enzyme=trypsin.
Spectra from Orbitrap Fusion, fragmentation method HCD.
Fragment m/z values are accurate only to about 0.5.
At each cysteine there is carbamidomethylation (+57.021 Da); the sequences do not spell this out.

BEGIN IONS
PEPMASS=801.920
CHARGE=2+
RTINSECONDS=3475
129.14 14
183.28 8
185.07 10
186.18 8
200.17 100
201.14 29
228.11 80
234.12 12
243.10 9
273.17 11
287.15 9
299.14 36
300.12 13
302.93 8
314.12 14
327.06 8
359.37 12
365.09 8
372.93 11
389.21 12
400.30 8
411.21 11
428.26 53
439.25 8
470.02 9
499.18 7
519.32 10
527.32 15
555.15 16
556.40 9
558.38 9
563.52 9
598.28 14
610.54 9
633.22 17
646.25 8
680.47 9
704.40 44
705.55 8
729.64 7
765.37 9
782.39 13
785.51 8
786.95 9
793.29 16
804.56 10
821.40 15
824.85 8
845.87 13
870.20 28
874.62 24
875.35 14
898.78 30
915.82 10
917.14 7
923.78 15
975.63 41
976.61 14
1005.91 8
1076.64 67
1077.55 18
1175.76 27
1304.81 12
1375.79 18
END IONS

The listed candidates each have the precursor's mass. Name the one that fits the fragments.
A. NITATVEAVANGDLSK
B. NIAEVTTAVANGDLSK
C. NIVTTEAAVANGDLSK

Answer: B
Matching the b and y ions to the spectrum gives 9 for A, 15 for B and 11 for C.

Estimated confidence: very strong
Fragment assignments:
129.14: y1-H2O
200.17: a2
228.11: b2
234.12: y2
299.14: b3
400.30: a4
411.21: b4-NH3
428.26: b4
499.18: a5
519.32: y5
527.32: b5
610.54: b6-H2O
633.22: y6
704.40: y7
705.55: y7 M+1
729.64: b7
782.39: b8-H2O
785.51: y8-H2O
793.29: precursor-H2O^2
874.62: y9
975.63: y10
976.61: y10 M+1
1076.64: y11
1077.55: y11 M+1
1175.76: y12
1304.81: y13
1375.79: y14